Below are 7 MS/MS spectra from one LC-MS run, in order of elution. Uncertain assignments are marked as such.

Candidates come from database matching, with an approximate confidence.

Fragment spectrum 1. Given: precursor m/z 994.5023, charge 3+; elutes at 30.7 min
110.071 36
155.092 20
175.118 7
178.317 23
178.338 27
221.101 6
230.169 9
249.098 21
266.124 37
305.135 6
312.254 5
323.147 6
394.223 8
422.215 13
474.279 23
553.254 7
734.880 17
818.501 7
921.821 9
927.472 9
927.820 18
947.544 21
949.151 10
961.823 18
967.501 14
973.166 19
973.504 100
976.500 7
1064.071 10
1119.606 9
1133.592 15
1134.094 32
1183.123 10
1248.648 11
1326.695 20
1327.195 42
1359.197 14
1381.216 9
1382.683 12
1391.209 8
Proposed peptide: HQGVMVGM[Oxidation]GQK[TMT6plex]DSYVGDEAQSK[TMT6plex]R
Estimated confidence: 85%
What each peak is:
* 110.071 = imm(H)
* 175.118 = y1
* 230.169 = tag ion
* 249.098 = b2-NH3
* 266.124 = b2
* 305.135 = b3-H2O
* 323.147 = b3
* 422.215 = b4
* 474.279 = y6(2+)
* 553.254 = b5
* 734.880 = y11(2+)
* 818.501 = y5
* 947.544 = y6
* 973.166 = prec-CH4SO(3+)
* 1119.606 = y8

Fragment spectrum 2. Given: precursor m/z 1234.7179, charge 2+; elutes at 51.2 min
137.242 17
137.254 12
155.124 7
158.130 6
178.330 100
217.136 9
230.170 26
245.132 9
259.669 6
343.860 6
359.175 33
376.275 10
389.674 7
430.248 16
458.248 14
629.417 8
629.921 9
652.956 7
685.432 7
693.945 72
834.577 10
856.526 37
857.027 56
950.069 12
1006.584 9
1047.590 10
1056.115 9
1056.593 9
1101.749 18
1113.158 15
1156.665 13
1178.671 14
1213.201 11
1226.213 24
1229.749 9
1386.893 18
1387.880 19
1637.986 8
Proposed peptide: IMNVIGEPIDERGPIK[TMT6plex]TK[TMT6plex]
Estimated confidence: 90%
What each peak is:
* 217.136 = a2
* 230.170 = tag ion
* 245.132 = b2
* 359.175 = b3
* 376.275 = y1
* 430.248 = a4
* 458.248 = b4
* 834.577 = y3
* 856.526 = y11(2+)
* 857.027 = y11(2+) M+1
* 1101.749 = y6
* 1226.213 = prec-NH3(2+)
* 1386.893 = y8

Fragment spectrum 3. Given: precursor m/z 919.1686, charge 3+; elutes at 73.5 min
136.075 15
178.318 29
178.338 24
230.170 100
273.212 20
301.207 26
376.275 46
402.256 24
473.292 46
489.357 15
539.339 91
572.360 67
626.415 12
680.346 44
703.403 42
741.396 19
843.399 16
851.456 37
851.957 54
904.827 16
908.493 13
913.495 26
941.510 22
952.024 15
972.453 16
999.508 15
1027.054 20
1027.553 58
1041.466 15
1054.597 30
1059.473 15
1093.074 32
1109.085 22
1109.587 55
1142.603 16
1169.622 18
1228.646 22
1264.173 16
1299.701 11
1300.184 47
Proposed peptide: [TMT6plex]-ATAVMPD[Dehydrated]GQFK[TMT6plex]DISLSDYK[TMT6plex]
Estimated confidence: 75%
Alternatives: [TMT6plex]-ATAVMPDGQFK[TMT6plex]D[Dehydrated]ISLSDYK[TMT6plex] [5%]
These differ only in where the modification sits.
What each peak is (first sequence):
* 136.075 = imm(Y)
* 230.170 = tag ion
* 273.212 = a1
* 301.207 = b1
* 376.275 = y1
* 402.256 = b2
* 473.292 = b3
* 539.339 = y2
* 572.360 = b4
* 703.403 = b5
* 741.396 = y4
* 851.456 = b12(2+)
* 851.957 = b12(2+) M+1
* 913.495 = prec-NH3(3+)
* 941.510 = y6
* 1027.054 = y14(2+)
* 1054.597 = y7
* 1109.085 = b17(2+)
* 1109.587 = b17(2+) M+1
* 1169.622 = y8

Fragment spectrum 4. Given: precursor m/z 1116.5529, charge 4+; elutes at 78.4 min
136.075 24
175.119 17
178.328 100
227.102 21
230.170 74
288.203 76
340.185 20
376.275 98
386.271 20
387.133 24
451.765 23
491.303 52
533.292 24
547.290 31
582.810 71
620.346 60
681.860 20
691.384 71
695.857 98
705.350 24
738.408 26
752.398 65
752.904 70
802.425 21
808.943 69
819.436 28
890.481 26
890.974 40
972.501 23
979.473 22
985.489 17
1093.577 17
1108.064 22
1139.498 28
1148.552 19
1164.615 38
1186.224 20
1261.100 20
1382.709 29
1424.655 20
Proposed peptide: [TMT6plex]-RHPYFYAPELLYYANK[TMT6plex]YN[Deamidated]GVFQEC[Carbamidomethyl]C[Carbamidomethyl]QAEDK[TMT6plex] isolated at M+1
Estimated confidence: 70%
Alternatives: [TMT6plex]-RHPYFYAPELLYYAN[Deamidated]K[TMT6plex]YNGVFQEC[Carbamidomethyl]C[Carbamidomethyl]QAEDK[TMT6plex] isolated at M+1 [10%]
What each peak is (first sequence):
* 136.075 = imm(Y)
* 227.102 = internal-PE
* 230.170 = tag ion
* 340.185 = internal-PEL
* 376.275 = y1
* 386.271 = b1
* 491.303 = y2
* 547.290 = b6(2+)
* 582.810 = b7(2+)
* 620.346 = y3
* 691.384 = y4
* 695.857 = b9(2+)
* 752.398 = b10(2+)
* 752.904 = b10(2+) M+1
* 802.425 = y5-NH3
* 808.943 = b11(2+)
* 819.436 = y5
* 890.481 = b12(2+)
* 890.974 = b12(2+) M+1
* 979.473 = y6
* 1093.577 = b6
* 1139.498 = y7
* 1164.615 = b7

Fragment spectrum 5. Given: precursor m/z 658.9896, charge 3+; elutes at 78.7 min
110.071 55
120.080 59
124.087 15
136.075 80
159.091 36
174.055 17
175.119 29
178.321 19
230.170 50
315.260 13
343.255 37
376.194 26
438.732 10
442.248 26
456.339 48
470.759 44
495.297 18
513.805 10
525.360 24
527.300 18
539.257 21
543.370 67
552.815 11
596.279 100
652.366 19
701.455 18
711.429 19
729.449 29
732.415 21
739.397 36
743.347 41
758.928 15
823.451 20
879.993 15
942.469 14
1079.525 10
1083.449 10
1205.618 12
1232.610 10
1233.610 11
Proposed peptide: [TMT6plex]-LISWYD[Dehydrated]NEFGYSNR
Estimated confidence: 75%
Alternatives: [TMT6plex]-LISWYDNE[Dehydrated]FGYSNR [15%]
These differ only in where the modification sits.
What each peak is (first sequence):
* 120.080 = imm(F)
* 136.075 = imm(Y)
* 159.091 = imm(W)
* 175.119 = y1
* 230.170 = tag ion
* 315.260 = a1
* 343.255 = b1
* 376.194 = y3
* 456.339 = b2
* 525.360 = b3-H2O
* 539.257 = y4
* 543.370 = b3
* 596.279 = y5
* 701.455 = a4
* 729.449 = b4
* 743.347 = y6
* 1083.449 = y9
* 1232.610 = b8
* 1233.610 = b8 M+1

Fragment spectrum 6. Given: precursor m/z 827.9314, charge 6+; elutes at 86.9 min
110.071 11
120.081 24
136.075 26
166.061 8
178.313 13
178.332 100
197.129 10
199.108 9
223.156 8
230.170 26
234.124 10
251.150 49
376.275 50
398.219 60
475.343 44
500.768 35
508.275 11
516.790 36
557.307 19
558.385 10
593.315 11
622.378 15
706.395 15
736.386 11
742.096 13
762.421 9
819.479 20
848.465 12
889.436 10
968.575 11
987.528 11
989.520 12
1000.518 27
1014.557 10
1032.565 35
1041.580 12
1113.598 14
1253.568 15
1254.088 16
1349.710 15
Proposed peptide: IHFPLATYAPVISAEK[TMT6plex]AYHEQLSVAEITNAC[Carbamidomethyl]FEPANQM[Oxidation]VK[TMT6plex]
Estimated confidence: 55%
What each peak is:
* 110.071 = imm(H)
* 120.081 = imm(F)
* 136.075 = imm(Y)
* 197.129 = internal-PV
* 223.156 = a2
* 230.170 = tag ion
* 251.150 = b2
* 376.275 = y1
* 398.219 = b3
* 475.343 = y2
* 508.275 = y7-NH3(2+)
* 516.790 = y7(2+)
* 558.385 = y3-CH4SO
* 622.378 = y3
* 762.421 = b7-H2O
* 968.575 = y7-CH4SO
* 989.520 = b25(3+)
* 1014.557 = b9
* 1032.565 = y7

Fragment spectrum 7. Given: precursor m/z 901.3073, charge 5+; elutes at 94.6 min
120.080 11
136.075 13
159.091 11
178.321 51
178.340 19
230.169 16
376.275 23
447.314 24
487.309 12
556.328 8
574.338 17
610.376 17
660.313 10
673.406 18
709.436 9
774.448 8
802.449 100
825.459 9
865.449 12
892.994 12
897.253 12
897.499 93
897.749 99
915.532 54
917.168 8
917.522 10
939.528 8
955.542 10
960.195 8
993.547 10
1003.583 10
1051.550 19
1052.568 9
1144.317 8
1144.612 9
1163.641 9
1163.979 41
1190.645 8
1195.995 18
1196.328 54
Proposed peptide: [TMT6plex]-TGVSVEIPPSDSISETVILRGEPEK[TMT6plex]LGQALTEVYAK[TMT6plex] isolated at M+2
Estimated confidence: 90%
What each peak is:
* 136.075 = imm(Y)
* 230.169 = tag ion
* 376.275 = y1
* 447.314 = y2
* 487.309 = b3
* 556.328 = b4-H2O
* 574.338 = b4
* 610.376 = y3
* 673.406 = b5
* 709.436 = y4
* 802.449 = b6
* 897.499 = prec-NH3(5+)
* 915.532 = b7
* 939.528 = y6
* 1163.641 = y28(3+)
* 1163.979 = y28(3+) M+1
* 1195.995 = y29(3+)
* 1196.328 = y29(3+) M+1

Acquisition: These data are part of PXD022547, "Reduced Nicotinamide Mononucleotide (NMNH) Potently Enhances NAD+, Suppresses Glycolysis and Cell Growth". Organism of origin: Homo sapiens. Sample details: material: cultured cells. The peptides result from digestion with trypsin. The instrument was Orbitrap Fusion Lumos, and the fragmentation method was HCD.